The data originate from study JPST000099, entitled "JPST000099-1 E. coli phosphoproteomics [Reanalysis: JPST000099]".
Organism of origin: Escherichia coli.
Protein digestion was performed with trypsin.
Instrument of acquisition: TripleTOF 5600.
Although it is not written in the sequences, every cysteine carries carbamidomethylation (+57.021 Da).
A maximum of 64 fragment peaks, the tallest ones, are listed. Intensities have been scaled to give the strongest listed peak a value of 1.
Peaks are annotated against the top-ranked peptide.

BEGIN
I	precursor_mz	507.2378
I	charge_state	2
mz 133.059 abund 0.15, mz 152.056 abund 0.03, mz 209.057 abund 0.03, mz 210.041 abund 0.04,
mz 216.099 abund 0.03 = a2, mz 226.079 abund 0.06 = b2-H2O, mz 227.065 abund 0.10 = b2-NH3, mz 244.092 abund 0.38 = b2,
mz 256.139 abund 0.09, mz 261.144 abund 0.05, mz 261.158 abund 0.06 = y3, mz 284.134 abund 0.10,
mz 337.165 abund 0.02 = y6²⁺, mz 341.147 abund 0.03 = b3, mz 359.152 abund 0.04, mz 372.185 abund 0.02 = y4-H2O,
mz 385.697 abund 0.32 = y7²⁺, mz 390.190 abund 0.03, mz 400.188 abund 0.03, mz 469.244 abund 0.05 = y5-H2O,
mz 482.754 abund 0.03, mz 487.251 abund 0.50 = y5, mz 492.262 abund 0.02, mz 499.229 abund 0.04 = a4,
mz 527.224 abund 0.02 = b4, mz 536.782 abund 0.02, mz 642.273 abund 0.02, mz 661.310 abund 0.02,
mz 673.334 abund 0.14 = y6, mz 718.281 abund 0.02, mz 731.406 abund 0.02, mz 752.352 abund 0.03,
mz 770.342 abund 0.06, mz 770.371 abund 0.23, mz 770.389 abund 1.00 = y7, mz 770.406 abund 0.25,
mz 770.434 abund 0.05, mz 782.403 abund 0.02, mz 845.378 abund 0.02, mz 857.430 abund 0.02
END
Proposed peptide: DQPWPEGGK
Reliability: 99%
Error: -0.4 ppm
Intensity explained: 66%
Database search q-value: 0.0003
Protein match: Universal stress protein E (uspE, P0AAC2)
Organism: Escherichia coli
Measured neutral mass: 1012.461 Da
Stretches of unproven order: D1-Q2, P5-E6, G7-K9